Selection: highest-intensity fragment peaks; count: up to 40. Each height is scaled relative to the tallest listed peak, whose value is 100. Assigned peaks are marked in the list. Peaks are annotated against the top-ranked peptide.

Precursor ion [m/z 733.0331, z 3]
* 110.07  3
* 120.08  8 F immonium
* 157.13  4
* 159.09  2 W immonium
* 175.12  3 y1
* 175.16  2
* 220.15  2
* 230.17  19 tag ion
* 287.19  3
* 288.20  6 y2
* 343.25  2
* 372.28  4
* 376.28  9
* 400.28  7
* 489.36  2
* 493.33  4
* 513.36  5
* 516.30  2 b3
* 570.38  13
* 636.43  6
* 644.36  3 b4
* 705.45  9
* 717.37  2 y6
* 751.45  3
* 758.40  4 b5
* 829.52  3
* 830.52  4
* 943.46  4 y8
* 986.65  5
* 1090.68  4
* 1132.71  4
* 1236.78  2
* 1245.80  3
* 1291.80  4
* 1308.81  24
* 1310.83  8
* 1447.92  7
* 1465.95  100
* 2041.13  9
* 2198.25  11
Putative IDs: {"[TMT6plex]-QASQNFTFTPEWGADLR": "90%"}
Elemental formula: C96[13C]4H146N25[15N]O30
Precursor error: -1.3 ppm
Matched intensity: 17%
Cleavages seen: 7 of 16
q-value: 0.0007
Protein: Asparaginyl-tRNA synthetase (NARS2, Q96I59)
Organism: Homo sapiens
Observed mass: 2196.077 Da

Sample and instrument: Material from Homo sapiens was analysed. The sample: material: esophageal biopsy; multiplexed: Barrett's esophagus, paired adjacent normal and non-Barrett's control biopsies. Enzyme: trypsin. Run on Q Exactive HF-X. Fragments with a clear isotope pattern were recalculated as singly charged ions.